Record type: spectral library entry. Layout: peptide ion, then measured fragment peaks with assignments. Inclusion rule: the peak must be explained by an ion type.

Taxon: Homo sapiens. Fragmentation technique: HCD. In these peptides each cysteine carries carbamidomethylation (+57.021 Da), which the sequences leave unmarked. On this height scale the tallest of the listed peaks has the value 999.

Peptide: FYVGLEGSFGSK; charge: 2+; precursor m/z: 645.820
120.0813 173 F immonium
129.1026 70 y1-H2O
136.0761 207 Y immonium
147.1129 28 y1
157.0972 49 int VG
159.0768 53 int EG-CO
187.0719 74 int EG
215.1393 28 int LE-CO
243.1343 82 int LE
283.1448 890 a2
291.1656 23 y3
300.1560 72 int GLE
311.1396 834 b2
392.1971 50 b3-H2O
410.2091 135 b3
438.2333 24 y4
467.2315 22 b4
490.7585 202 y10^2
572.2888 50 y11^2
582.2894 221 y6
711.3307 313 y7
824.4166 121 y8
863.4213 47 y9-H2O
881.4379 999 y9
980.5063 838 y10
1143.5691 55 y11
Probability: 99%

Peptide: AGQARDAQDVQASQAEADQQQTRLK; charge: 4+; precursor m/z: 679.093
101.0717 540 a2
129.0666 150 b2
129.1029 108 y1-H2O
130.0869 80 y1-NH3
147.1134 162 y1
173.0925 91 int AE-CO
183.0771 115 int AE-H2O
198.0879 90 int SQ-H2O
200.1042 123 int QA
201.0877 173 int AE
216.0987 287 int SQ
244.0938 100 int QD
257.1253 131 b3
269.1256 98 int QAS-H2O
287.1364 139 int QAS
448.6998 134 b9-NH3^2
457.2114 598 b9^2
506.7483 121 b10^2
517.3497 98 y4
544.3002 92 y9^2
599.2936 104 b6
608.8228 118 y10^2
644.3389 300 y11^2
670.3319 196 b7
699.8561 157 y12-NH3^2
708.3696 136 y12^2
751.8835 575 y13^2
773.4641 98 y6
778.8909 95 y14-NH3^2
787.4035 689 y14^2
798.3883 197 b8
842.4299 213 y15-H2O^2
842.9224 596 y15-NH3^2
851.4329 451 y15^2
851.9335 569 y15^2+i
896.3873 90 b9-NH3
900.9654 83 y16^2
901.5253 245 y7
913.4159 999 b9
1012.4849 289 b10
1016.5544 136 y8
1087.5924 162 y9
1216.6392 142 y10
1287.6716 103 y11
Probability: 99%

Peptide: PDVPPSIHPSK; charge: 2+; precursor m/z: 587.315
110.0712 41 H immonium
129.1015 94 y1-H2O
130.0856 27 y1-NH3
147.1121 54 y1
185.0911 141 a2
213.0857 999 b2
235.1177 29 int HP
284.1588 33 a3
312.1534 304 b3
331.1950 137 y3
381.2113 16 a4
383.2141 15 y7^2
409.2053 35 b4
422.7351 43 y8-H2O^2
431.7401 324 y8^2
435.2319 39 int PSIH
450.2450 31 y4-H2O
468.2544 48 y4
532.2852 187 int PPSIH
668.3672 38 y6
765.4210 270 y7
843.4383 45 b8
844.4568 64 y8-H2O
862.4725 941 y8
961.5404 82 y9
Probability: 99%

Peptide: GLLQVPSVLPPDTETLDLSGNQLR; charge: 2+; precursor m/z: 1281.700
171.1132 68 b2
175.1201 123 y1
200.1395 50 int QV-CO
228.1341 36 int QV
242.1508 290 int LQ
266.1508 66 int VPS-H2O
284.1615 152 int VPS
284.1979 188 b3
397.2462 143 int PSVL
412.2557 237 b4
483.3296 148 a5
494.3008 220 b5-NH3
511.3268 369 b5
674.3665 56 y6
776.4690 86 b8-H2O
787.4435 189 y7
794.4841 64 b8
828.4161 639 y15^2
889.5480 68 b9-H2O
902.4678 138 y8
907.5579 307 b9
1026.5294 189 y19^2
1027.0361 270 y19^2+i
1346.7023 80 y12
1558.7666 58 y14
1655.8330 999 y15
1768.9331 248 y16
2052.0637 532 y19
Probability: 99%

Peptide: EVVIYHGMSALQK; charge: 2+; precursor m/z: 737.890
110.0715 229 H immonium
129.1024 344 y1-H2O
130.0863 127 y1-NH3
136.0757 313 Y immonium
147.1127 280 y1
185.1649 106 int VI-CO
201.1238 665 a2
211.1082 65 b2-H2O
213.1601 90 int VI
229.1186 999 b2
257.1605 118 y2-H2O
258.1463 431 y2-NH3
275.1725 89 y2
301.1310 72 int YH
310.1760 251 b3-H2O
328.1874 945 b3
388.2555 114 y3
436.2272 321 y8^2
441.2709 207 b4
517.7560 256 y9^2
546.3217 126 y5
574.3022 312 y10^2
623.8351 106 y11^2
677.3672 97 y6
728.8871 215 parent-H2O^2
729.3890 307 parent-NH3^2
734.3893 838 y7
871.4517 767 y8
929.4592 85 b8
1034.5181 850 y9
1069.5051 332 b10-H2O
1147.5808 250 y10
1200.5981 216 b11
Probability: 99%

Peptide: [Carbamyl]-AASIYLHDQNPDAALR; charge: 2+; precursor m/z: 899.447
136.0757 43 Y immonium
143.0815 59 int AA
175.1188 133 y1
186.0874 86 b2
245.1244 57 a3
255.1083 299 b3-H2O
273.1188 267 b3
288.2012 48 y2
358.2079 49 a4
359.2392 61 y3
368.1921 466 b4-H2O
386.2029 446 b4
430.2765 425 y4
549.2665 340 b5
568.7748 418 y10^2
625.3187 185 y11^2
642.3562 289 y6
662.3514 52 b6
706.8463 307 y12^2
756.4016 214 y7
763.3915 113 y13^2
763.8869 120 y13^2+i
799.4115 125 b7
806.9050 163 y14^2
842.4232 148 y15^2
867.4396 94 y8-NH3
884.4557 404 y8
890.4442 135 parent-H2O^2
890.9348 369 parent-NH3^2
914.4398 101 b8
999.4828 656 y9
1042.5021 101 b9
1136.5425 999 y10
1249.6252 519 y11
1368.6266 80 b12
1412.6903 439 y12
Probability: 99%